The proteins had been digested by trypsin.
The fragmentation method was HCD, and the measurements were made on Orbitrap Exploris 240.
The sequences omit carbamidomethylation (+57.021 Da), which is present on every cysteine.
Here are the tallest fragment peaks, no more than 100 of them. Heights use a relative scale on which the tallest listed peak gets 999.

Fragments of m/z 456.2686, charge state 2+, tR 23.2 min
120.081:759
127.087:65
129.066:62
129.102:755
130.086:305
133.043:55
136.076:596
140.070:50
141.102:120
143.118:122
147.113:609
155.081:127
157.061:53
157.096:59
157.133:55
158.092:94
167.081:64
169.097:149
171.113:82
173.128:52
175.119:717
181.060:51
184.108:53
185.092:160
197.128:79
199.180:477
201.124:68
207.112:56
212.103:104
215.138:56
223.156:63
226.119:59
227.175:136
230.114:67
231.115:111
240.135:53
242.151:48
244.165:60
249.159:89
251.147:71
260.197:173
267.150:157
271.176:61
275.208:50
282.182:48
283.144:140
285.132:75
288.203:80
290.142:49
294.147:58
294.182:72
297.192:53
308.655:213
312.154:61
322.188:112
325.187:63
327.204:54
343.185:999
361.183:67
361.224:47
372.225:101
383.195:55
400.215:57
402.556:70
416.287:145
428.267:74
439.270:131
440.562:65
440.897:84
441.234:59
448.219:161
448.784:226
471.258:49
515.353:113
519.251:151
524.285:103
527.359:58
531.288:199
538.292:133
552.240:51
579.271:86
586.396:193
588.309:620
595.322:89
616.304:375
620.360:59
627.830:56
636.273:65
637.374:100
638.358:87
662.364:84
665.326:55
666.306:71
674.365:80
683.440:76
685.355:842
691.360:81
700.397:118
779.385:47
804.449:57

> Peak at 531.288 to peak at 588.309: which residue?
The gap equals 57.021 and corresponds to glycine (G), which has a residue mass of 57.021.

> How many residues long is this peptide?
9 amino acid residues.

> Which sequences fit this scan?
IIPGGIADR [probable, 95%]

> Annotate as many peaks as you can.
  158.092 y1-NH3
  175.119 y1
  199.180 a2
  212.103 internal PGG
  227.175 b2
  242.151 internal GIA
  290.142 y2
  325.187 internal IPGG
  343.185 y7^2
  361.183 y3
  531.288 y5
  588.309 y6

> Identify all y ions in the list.
y1, y2, y3, y5, y6 and y7.

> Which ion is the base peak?
At m/z 343.185: y7^2, corresponding to the last 7 residues (PGGIADR), charge 2+.

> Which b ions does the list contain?
b2.